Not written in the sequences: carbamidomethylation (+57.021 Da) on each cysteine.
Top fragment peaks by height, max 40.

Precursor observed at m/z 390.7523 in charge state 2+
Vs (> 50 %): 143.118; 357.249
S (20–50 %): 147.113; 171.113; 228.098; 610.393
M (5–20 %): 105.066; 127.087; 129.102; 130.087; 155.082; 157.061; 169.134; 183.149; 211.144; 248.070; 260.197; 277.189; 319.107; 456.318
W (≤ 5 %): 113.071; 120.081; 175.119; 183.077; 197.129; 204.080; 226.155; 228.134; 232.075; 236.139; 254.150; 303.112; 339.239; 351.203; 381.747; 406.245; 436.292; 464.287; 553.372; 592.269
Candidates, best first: {"GLGPVPIK": 0.99}
Modifications: none
Calculated monoisotopic mass: 779.4905 Da
Mass error: -0.6 ppm
Cleavages seen: 6 of 7
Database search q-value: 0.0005
Peak labels: 127.087 GP-CO internal, 129.102 y1-H2O, 130.087 y1-NH3, 143.118 a2, 147.113 y1, 155.082 GP internal, 169.134 PV-CO internal, 171.113 b2, 183.149 PI-CO internal, 197.129 PV internal, 211.144 PI internal, 228.134 b3, 254.150 GPV internal, 260.197 y2, 277.189 y5 2+, 339.239 y3-H2O, 351.203 GPVP internal, 357.249 y3, 381.747 precursor-H2O 2+, 406.245 b5-H2O, 456.318 y4, 553.372 y5, 610.393 y6

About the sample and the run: The biological source of the sample is Arabidopsis thaliana. The peptides come from proteins digested with trypsin. Mass spectrometer Q Exactive HF-X, fragmentation HCD.